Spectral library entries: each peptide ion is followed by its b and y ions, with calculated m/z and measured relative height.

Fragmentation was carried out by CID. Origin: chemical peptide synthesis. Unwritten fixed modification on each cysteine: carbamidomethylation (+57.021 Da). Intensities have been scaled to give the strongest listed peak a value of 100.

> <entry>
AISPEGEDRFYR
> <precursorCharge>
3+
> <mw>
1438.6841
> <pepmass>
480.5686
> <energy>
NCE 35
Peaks
175.119 / 1 <y1>
185.128 / 6 <b2>
243.129 / 1 <y3++>
272.160 / 3 <b3>
338.182 / 1 <y2>
369.213 / 1 <b4>
378.693 / 1 <y5++>
443.214 / 1 <y6++>
471.725 / 2 <y7++>
498.256 / 1 <b5>
536.246 / 1 <y8++>
551.762 / 1 <b10++>
555.277 / 1 <b6>
584.773 / 19 <y9++>
628.289 / 100 <y10++>
633.293 / 1 <b11++>
641.352 / 1 <y4>
684.320 / 1 <b7>
684.831 / 1 <y11++>

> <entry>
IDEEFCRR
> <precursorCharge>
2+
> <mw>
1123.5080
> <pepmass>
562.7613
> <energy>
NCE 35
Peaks
175.119 / 2 <y1>
229.118 / 1 <b2>
319.663 / 8 <y4++>
331.220 / 1 <y2>
358.161 / 1 <b3>
384.185 / 11 <y5++>
448.706 / 100 <y6++>
475.705 / 1 <b7++>
487.203 / 1 <b4>
491.251 / 1 <y3>
506.219 / 2 <y7++>
634.272 / 1 <b5>
638.319 / 1 <y4>
767.362 / 1 <y5>
794.303 / 1 <b6>
896.404 / 1 <y6>
950.404 / 2 <b7>

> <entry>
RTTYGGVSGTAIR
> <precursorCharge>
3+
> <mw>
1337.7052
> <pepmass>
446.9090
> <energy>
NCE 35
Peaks
175.119 / 8 <y1>
180.106 / 1 <b3++>
180.124 / 1 <y3++>
258.156 / 2 <b2>
259.158 / 3 <y5++>
288.203 / 8 <y2>
290.148 / 2 <b5++>
302.674 / 21 <y6++>
318.659 / 6 <b6++>
352.208 / 2 <y7++>
359.204 / 14 <b3>
359.240 / 14 <y3>
368.193 / 50 <b7++>
380.719 / 3 <y8++>
409.230 / 6 <y9++>
411.709 / 100 <b8++>
440.220 / 33 <b9++>
460.288 / 10 <y4>
490.743 / 19 <b10++>
490.762 / 19 <y10++>
517.309 / 47 <y5>
522.267 / 2 <b4>
526.262 / 11 <b11++>
541.285 / 3 <y11++>
579.289 / 5 <b5>
582.804 / 9 <b12++>
591.809 / 3 <y12++>
604.341 / 30 <y6>
636.310 / 26 <b6>
703.410 / 1 <y7>
735.378 / 21 <b7>
760.431 / 1 <y8>
817.453 / 1 <y9>
822.410 / 1 <b8>
879.432 / 1 <b9>
1051.517 / 1 <b11>

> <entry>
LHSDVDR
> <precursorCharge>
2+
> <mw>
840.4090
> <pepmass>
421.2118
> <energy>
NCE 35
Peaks
175.119 / 6 <y1>
227.108 / 1 <b4++>
251.150 / 100 <b2>
290.146 / 1 <y2>
296.140 / 1 <y5++>
338.182 / 2 <b3>
364.670 / 36 <y6++>
389.214 / 19 <y3>
453.209 / 2 <b4>
504.241 / 5 <y4>
552.278 / 1 <b5>
591.273 / 65 <y5>
667.305 / 5 <b6>
728.332 / 1 <y6>

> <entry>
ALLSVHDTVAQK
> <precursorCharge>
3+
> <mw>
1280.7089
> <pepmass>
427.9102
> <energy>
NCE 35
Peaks
138.089 / 1 <y2++>
147.113 / 1 <y1>
185.128 / 11 <b2>
275.171 / 1 <y2>
298.213 / 2 <b3>
311.190 / 1 <b6++>
331.179 / 1 <y6++>
346.208 / 1 <y3>
368.703 / 1 <b7++>
385.245 / 1 <b4>
399.709 / 1 <y7++>
419.227 / 1 <b8++>
445.277 / 1 <y4>
449.243 / 3 <y8++>
468.761 / 1 <b9++>
492.759 / 14 <y9++>
504.280 / 1 <b10++>
546.325 / 1 <y5>
549.301 / 100 <y10++>
568.309 / 1 <b11++>
605.843 / 2 <y11++>
661.352 / 1 <y6>
736.399 / 1 <b7>
798.410 / 1 <y7>
837.446 / 1 <b8>
897.479 / 1 <y8>
1007.552 / 1 <b10>

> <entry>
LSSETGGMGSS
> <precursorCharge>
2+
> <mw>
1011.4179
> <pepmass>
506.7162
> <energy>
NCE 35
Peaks
193.082 / 17 <y2>
201.123 / 32 <b2>
250.103 / 31 <y3>
288.155 / 7 <b3>
381.144 / 36 <y4>
417.198 / 47 <b4>
438.165 / 100 <y5>
495.187 / 95 <y6>
518.246 / 15 <b5>
575.267 / 36 <b6>
596.234 / 66 <y7>
632.289 / 22 <b7>
725.277 / 12 <y8>
763.329 / 68 <b8>
812.309 / 33 <y9>
820.351 / 24 <b9>
899.341 / 8 <y10>
907.383 / 75 <b10>

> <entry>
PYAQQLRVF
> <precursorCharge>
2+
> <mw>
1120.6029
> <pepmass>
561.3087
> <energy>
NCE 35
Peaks
166.086 / 3 <y1>
261.123 / 29 <b2>
265.155 / 6 <y2>
331.703 / 1 <y5++>
332.160 / 17 <b3>
395.732 / 2 <y6++>
421.256 / 31 <y3>
429.235 / 82 <b7++>
431.251 / 2 <y7++>
460.219 / 10 <b4>
478.769 / 100 <b8++>
512.782 / 5 <y8++>
534.340 / 26 <y4>
588.278 / 8 <b5>
662.398 / 29 <y5>
701.362 / 12 <b6>
790.457 / 28 <y6>
857.463 / 13 <b7>
861.494 / 85 <y7>
956.531 / 6 <b8>
1024.557 / 14 <y8>

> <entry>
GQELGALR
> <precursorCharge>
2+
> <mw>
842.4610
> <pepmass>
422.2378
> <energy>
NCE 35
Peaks
175.119 / 5 <y1>
186.087 / 48 <b2>
288.203 / 10 <y2>
315.130 / 33 <b3>
329.698 / 1 <y6++>
359.240 / 8 <y3>
393.727 / 3 <y7++>
416.262 / 69 <y4>
428.214 / 5 <b4>
485.235 / 5 <b5>
529.346 / 52 <y5>
556.273 / 6 <b6>
658.388 / 100 <y6>
669.357 / 5 <b7>

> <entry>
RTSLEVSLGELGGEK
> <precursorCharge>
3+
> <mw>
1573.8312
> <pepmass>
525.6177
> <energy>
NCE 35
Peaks
167.092 / 1 <y3++>
173.098 / 12 <b3++>
252.145 / 1 <y5++>
258.156 / 1 <b2>
276.155 / 2 <y2>
294.161 / 1 <b5++>
333.177 / 8 <y3>
343.695 / 10 <b6++>
345.177 / 3 <y7++>
345.188 / 3 <b3>
387.211 / 12 <b7++>
390.198 / 21 <y4>
401.719 / 10 <y8++>
443.753 / 30 <b8++>
445.235 / 12 <y9++>
458.272 / 4 <b4>
472.264 / 13 <b9++>
494.769 / 5 <y10++>
503.282 / 12 <y5>
536.785 / 8 <b10++>
559.290 / 2 <y11++>
587.315 / 25 <b5>
593.327 / 16 <b11++>
621.838 / 12 <b12++>
632.325 / 11 <y6>
659.348 / 3 <y13++>
689.346 / 100 <y7>
714.870 / 18 <b14++>
773.415 / 10 <b7>
802.430 / 5 <y8>
886.499 / 2 <b8>
889.463 / 5 <y9>
943.521 / 1 <b9>
988.531 / 1 <y10>
1072.563 / 2 <b10>
1230.658 / 1 <y12>
1317.690 / 1 <y13>

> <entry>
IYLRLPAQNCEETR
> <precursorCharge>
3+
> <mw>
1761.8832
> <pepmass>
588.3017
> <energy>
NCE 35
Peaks
175.119 / 1 <y1>
203.108 / 1 <y3++>
267.630 / 1 <y4++>
273.674 / 1 <b4++>
276.167 / 3 <y2>
277.155 / 11 <b2>
330.216 / 1 <b5++>
347.645 / 1 <y5++>
378.742 / 1 <b6++>
390.239 / 1 <b3>
404.666 / 2 <y6++>
405.209 / 4 <y3>
414.261 / 2 <b7++>
468.696 / 2 <y7++>
478.290 / 9 <b8++>
504.214 / 1 <y8++>
534.252 / 7 <y4>
535.311 / 9 <b9++>
546.340 / 4 <b4>
552.741 / 9 <y9++>
609.283 / 4 <y10++>
615.327 / 6 <b10++>
659.424 / 6 <b5>
679.848 / 3 <b11++>
687.333 / 11 <y11++>
694.282 / 6 <y5>
743.875 / 100 <y12++>
744.369 / 100 <b12++>
756.477 / 1 <b6>
794.893 / 1 <b13++>
808.325 / 10 <y6>
825.407 / 22 <y13++>
827.514 / 5 <b7>
936.384 / 1 <y7>
955.572 / 3 <b8>
1007.421 / 1 <y8>
1069.615 / 1 <b9>
1104.474 / 1 <y9>
1217.558 / 1 <y10>
1229.646 / 1 <b10>